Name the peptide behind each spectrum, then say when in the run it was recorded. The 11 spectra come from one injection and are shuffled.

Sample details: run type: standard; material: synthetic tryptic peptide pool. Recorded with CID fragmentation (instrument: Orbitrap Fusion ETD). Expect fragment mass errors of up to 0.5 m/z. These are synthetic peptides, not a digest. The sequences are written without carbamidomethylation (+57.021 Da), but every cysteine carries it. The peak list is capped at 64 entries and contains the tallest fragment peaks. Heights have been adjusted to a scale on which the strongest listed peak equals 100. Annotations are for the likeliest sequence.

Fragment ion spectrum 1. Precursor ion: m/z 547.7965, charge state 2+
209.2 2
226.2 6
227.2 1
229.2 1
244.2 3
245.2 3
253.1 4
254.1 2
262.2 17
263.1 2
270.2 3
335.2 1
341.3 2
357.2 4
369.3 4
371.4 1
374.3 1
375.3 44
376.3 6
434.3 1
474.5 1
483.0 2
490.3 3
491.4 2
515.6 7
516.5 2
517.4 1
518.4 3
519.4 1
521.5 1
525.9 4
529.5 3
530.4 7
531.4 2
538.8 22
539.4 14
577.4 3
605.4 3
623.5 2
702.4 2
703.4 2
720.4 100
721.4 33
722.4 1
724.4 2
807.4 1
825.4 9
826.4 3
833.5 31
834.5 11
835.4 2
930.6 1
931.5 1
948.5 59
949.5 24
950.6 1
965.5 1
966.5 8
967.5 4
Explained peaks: 262.2 [y2 +DK]; 375.3 [y3 +I]; 825.4 [y7]; 270.2 [b2 +LR]; 518.4 [b4 +TF]; 605.4 [b5 +S]; 720.4 [b6 +D]; 833.5 [b7 +I]; 948.5 [b8 +D]; 244.2 [y2-H2O]; 357.2 [y3-H2O]; 253.1 [b2-NH3]; 702.4 [b6-H2O]; 538.8 [precursor-H2O^2]; 376.3 [y3+i]; 519.4 [b4+i]; 721.4 [b6+i]; 826.4 [y7+i]; 834.5 [b7+i]; 949.5 [b8+i]
Ranking:
1. LRTFSDIDK (99%)
RT: 24.1 min

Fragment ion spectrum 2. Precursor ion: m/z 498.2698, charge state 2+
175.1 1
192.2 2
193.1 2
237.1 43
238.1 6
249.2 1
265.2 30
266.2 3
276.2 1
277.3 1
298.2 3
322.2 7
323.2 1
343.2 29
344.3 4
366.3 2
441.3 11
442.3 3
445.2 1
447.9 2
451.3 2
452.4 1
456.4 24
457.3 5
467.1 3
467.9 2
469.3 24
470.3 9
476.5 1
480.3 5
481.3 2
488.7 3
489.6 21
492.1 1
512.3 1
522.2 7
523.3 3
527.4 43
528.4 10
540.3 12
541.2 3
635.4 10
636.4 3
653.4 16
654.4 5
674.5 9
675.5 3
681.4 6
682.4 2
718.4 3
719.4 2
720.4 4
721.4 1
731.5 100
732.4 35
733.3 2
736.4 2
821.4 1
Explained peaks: 343.2 [y3 +PAR]; 456.4 [y4 +L]; 527.4 [y5 +A]; 674.5 [y6 +F]; 731.5 [y7 +G]; 447.9 [y8^2 +Y]; 265.2 [b2 +TY]; 322.2 [b3 +G]; 469.3 [b4 +F]; 540.3 [b5 +A]; 653.4 [b6 +L]; 522.2 [b5-H2O]; 635.4 [b6-H2O]; 237.1 [a2]; 441.3 [a4]; 489.6 [precursor-H2O^2]; 457.3 [y4+i]; 470.3 [b4+i]; 523.3 [b5-H2O+i]; 528.4 [y5+i]; 541.2 [b5+i]; 636.4 [b6-H2O+i]; 654.4 [b6+i]; 675.5 [y6+i]; 732.4 [y7+i]
Ranking:
1. TYGFALPAR (99%)
RT: 36.2 min

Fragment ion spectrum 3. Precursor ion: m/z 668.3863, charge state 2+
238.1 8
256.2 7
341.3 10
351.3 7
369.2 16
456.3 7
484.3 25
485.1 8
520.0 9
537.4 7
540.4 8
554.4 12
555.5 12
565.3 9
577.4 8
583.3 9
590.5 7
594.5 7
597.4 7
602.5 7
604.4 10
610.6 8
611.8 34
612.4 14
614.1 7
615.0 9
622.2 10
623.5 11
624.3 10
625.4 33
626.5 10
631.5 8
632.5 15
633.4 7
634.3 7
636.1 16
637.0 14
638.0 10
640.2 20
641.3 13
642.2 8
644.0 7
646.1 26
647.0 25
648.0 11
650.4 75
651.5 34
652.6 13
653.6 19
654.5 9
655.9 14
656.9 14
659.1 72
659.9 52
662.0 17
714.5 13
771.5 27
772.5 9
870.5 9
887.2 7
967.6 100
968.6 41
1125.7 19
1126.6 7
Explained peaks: 714.5 [y6]; 771.5 [y7 +G]; 870.5 [y8 +V]; 967.6 [y9 +P]; 484.3 [y9^2]; 520.0 [y10^2 +A]; 1125.7 [y11 +S]; 611.8 [y12^2 +P]; 369.2 [b4]; 565.3 [b6 +PV]; 622.2 [b7 +G]; 351.3 [b4-H2O]; 604.4 [b7-H2O]; 341.3 [a4]; 537.4 [a6]; 594.5 [a7]; 659.1 [precursor-H2O^2]; 772.5 [y7+i]; 968.6 [y9+i]; 1126.6 [y11+i]
Ranking:
1. LPSAPVGPVITER (99%)
RT: 35.6 min

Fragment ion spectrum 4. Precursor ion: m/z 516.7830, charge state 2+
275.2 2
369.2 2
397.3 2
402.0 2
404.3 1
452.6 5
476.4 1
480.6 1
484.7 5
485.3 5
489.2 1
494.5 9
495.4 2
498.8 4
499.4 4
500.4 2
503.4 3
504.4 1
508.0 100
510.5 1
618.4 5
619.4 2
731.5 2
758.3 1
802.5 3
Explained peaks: 275.2 [y2 +KK]; 404.3 [y3 +E]; 503.4 [y4 +V]; 618.4 [y5 +D]; 731.5 [y6 +I]; 802.5 [y7 +A]; 402.0 [y7^2]; 758.3 [b7]; 485.3 [y4-H2O]; 397.3 [b4-H2O]; 508.0 [precursor-H2O^2]; 504.4 [y4+i]; 619.4 [y5+i]
Ranking:
1. ETAIDVEKK (99%)
RT: 16.2 min

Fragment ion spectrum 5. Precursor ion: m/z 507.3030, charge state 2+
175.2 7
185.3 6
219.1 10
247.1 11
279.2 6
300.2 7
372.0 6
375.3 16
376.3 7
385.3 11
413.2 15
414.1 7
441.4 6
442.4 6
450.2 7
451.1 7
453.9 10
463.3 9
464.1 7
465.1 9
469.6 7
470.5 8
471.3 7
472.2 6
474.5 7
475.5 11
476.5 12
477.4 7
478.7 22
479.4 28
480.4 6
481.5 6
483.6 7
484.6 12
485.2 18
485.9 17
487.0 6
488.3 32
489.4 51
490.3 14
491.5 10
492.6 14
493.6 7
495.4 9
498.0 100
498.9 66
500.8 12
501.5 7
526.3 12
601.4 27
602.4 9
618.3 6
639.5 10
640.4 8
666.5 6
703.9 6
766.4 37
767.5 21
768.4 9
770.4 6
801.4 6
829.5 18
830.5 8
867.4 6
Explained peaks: 175.2 [y1 +R]; 375.3 [y3 +EA]; 488.3 [y4 +L]; 601.4 [y5 +I]; 829.5 [y7 +DI]; 185.3 [b2 +LA]; 300.2 [b3 +D]; 413.2 [b4 +I]; 526.3 [b5 +I]; 639.5 [b6 +L]; 498.0 [precursor-H2O^2]; 602.4 [y5+i]; 830.5 [y7+i]
Ranking:
1. LADIILEAR (99%)
RT: 40.5 min

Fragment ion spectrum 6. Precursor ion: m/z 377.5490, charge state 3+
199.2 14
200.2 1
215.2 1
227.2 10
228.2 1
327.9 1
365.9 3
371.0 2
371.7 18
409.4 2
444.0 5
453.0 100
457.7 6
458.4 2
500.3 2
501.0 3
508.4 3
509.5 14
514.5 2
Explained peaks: 453.0 [y7^2]; 509.5 [y8^2 +L]; 227.2 [b2 +LL]; 500.3 [y8-H2O^2]; 199.2 [a2]; 371.7 [precursor-H2O^3]
Ranking:
1. LLSYLTQHR (99%)
RT: 28.9 min

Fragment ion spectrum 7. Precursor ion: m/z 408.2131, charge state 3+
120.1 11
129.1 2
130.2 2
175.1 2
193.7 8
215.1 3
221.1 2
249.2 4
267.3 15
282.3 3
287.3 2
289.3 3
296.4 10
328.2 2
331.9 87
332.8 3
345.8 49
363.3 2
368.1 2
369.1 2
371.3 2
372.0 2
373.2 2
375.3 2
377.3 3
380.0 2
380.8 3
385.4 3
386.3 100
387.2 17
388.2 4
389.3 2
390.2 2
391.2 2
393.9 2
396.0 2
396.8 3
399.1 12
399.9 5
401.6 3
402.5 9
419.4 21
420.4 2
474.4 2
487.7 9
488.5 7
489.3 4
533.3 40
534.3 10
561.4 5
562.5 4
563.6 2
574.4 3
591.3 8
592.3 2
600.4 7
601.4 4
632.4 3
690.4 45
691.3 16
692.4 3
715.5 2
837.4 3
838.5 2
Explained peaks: 289.3 [y2 +NR]; 386.3 [y3 +P]; 193.7 [y3^2]; 533.3 [y4 +F]; 267.3 [y4^2]; 632.4 [y5 +V]; 487.7 [y7^2 +RW]; 249.2 [b2 +(pyro)-QH]; 591.3 [b4 +RW]; 296.4 [b4^2]; 690.4 [b5 +V]; 345.8 [b5^2]; 837.4 [b6 +F]; 419.4 [b6^2]; 377.3 [a3]; 402.5 [precursor-H2O^3]; 120.1 [imm(F)]; 387.2 [y3+i]; 534.3 [y4+i]; 592.3 [b4+i]; 691.3 [b5+i]; 838.5 [b6+i]
Ranking:
1. (pyro)-QHRWVFPNR (99%)
RT: 29.5 min

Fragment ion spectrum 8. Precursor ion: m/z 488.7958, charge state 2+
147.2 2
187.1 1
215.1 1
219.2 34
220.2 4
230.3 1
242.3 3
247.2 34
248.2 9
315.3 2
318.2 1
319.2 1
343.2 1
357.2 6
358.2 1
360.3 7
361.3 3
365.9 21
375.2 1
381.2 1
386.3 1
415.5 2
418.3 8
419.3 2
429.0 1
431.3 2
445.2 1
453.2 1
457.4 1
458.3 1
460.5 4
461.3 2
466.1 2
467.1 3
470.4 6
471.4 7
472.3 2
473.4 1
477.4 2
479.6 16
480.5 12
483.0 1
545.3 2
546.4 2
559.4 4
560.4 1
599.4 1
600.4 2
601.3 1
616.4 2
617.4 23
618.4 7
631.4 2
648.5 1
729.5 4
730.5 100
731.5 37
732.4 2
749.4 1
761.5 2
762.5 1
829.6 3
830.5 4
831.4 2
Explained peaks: 248.2 [y2 +TK]; 361.3 [y3 +I]; 418.3 [y4 +G]; 617.4 [y6 +QA]; 730.5 [y7 +I]; 365.9 [y7^2]; 829.6 [y8 +V]; 247.2 [b2 +FV]; 360.3 [b3 +I]; 559.4 [b5 +QA]; 729.5 [b7 +GI]; 830.5 [b8 +T]; 470.4 [b4-H2O]; 219.2 [a2]; 479.6 [precursor-H2O^2]; 419.3 [y4+i]; 560.4 [b5+i]; 618.4 [y6+i]; 731.5 [y7+i]; 831.4 [b8+i]
Ranking:
1. FVIQAGITK (99%)
RT: 33.2 min

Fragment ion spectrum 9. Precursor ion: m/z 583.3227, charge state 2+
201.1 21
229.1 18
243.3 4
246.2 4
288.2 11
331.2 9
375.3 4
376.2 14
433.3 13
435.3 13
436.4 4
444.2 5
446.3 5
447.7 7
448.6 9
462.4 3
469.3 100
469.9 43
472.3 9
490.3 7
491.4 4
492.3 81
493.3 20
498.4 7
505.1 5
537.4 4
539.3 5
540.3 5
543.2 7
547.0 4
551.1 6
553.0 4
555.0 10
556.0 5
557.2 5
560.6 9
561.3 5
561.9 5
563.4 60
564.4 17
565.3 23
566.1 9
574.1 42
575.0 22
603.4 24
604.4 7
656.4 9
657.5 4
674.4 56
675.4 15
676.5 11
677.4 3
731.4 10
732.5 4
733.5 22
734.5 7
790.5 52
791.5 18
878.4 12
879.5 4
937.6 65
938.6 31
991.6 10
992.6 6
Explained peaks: 288.2 [y2 +LR]; 435.3 [y3 +F]; 492.3 [y4 +G]; 563.4 [y5 +A]; 676.5 [y6 +L]; 733.5 [y7 +G]; 790.5 [y8 +G]; 937.6 [y9 +F]; 469.3 [y9^2]; 229.1 [b2 +DI]; 376.2 [b3 +F]; 433.3 [b4 +G]; 490.3 [b5 +G]; 603.4 [b6 +L]; 674.4 [b7 +A]; 731.4 [b8 +G]; 878.4 [b9 +F]; 991.6 [b10 +L]; 472.3 [b5-H2O]; 656.4 [b7-H2O]; 201.1 [a2]; 574.1 [precursor-H2O^2]; 436.4 [y3+i]; 493.3 [y4+i]; 564.4 [y5+i]; 604.4 [b6+i]; 657.5 [b7-H2O+i]; 675.4 [b7+i]; 677.4 [y6+i]; 732.5 [b8+i]; 734.5 [y7+i]; 791.5 [y8+i]; 879.5 [b9+i]; 938.6 [y9+i]; 992.6 [b10+i]
Ranking:
1. DIFGGLAGFLR (99%)
RT: 58.8 min

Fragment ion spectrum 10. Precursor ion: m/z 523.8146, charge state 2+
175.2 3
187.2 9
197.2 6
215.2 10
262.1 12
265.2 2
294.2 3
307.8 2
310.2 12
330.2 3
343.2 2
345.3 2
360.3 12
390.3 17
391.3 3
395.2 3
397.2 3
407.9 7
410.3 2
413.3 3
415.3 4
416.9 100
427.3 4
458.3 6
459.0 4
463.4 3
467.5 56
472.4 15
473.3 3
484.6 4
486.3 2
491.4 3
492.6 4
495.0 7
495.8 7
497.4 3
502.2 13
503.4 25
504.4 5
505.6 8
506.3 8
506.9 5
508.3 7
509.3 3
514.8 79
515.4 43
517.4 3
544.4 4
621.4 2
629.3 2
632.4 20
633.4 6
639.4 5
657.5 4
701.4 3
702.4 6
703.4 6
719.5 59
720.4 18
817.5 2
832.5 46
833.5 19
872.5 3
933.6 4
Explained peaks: 175.2 [y1 +R]; 262.1 [y2 +S]; 390.3 [y3 +K]; 503.4 [y4 +L]; 632.4 [y5 +E]; 719.5 [y6 +S]; 360.3 [y6^2]; 832.5 [y7 +L]; 416.9 [y7^2]; 933.6 [y8 +T]; 467.5 [y8^2]; 215.2 [b2 +LT]; 415.3 [b4 +LS]; 544.4 [b5 +E]; 657.5 [b6 +L]; 872.5 [b8 +KS]; 486.3 [y4-NH3]; 701.4 [y6-H2O]; 702.4 [y6-NH3]; 197.2 [b2-H2O]; 310.2 [b3-H2O]; 397.2 [b4-H2O]; 639.4 [b6-H2O]; 187.2 [a2]; 629.3 [a6]; 514.8 [precursor-H2O^2]; 391.3 [y3+i]; 504.4 [y4+i]; 633.4 [y5+i]; 720.4 [y6+i]; 833.5 [y7+i]
Ranking:
1. LTLSELKSR (99%)
RT: 27.3 min

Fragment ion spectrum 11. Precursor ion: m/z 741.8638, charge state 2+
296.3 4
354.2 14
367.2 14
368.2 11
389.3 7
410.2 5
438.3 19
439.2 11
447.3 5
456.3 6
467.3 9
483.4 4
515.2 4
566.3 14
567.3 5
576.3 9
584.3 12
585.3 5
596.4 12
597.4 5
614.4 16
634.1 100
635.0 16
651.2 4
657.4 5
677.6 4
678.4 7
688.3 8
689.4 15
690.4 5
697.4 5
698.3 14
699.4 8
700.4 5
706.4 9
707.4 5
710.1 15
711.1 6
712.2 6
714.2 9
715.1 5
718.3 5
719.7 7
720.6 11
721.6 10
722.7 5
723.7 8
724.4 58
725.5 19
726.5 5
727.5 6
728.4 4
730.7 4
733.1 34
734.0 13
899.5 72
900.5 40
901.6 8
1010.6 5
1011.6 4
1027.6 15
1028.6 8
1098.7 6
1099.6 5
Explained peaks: 447.3 [y3 +HQY]; 576.3 [y4 +E]; 689.4 [y5 +L]; 899.5 [y7 +PL]; 1027.6 [y8 +Q]; 1098.7 [y9 +A]; 634.1 [y11^2 +PA]; 456.3 [b5]; 584.3 [b6 +Q]; 1010.6 [y8-NH3]; 296.3 [b3-H2O]; 367.2 [b4-H2O]; 438.3 [b5-H2O]; 566.3 [b6-H2O]; 733.1 [precursor-H2O^2]; 585.3 [b6+i]; 690.4 [y5+i]; 900.5 [y7+i]; 1028.6 [y8+i]; 1099.6 [y9+i]
Ranking:
1. ESPAAQPLLEHQY (99%)
RT: 32.6 min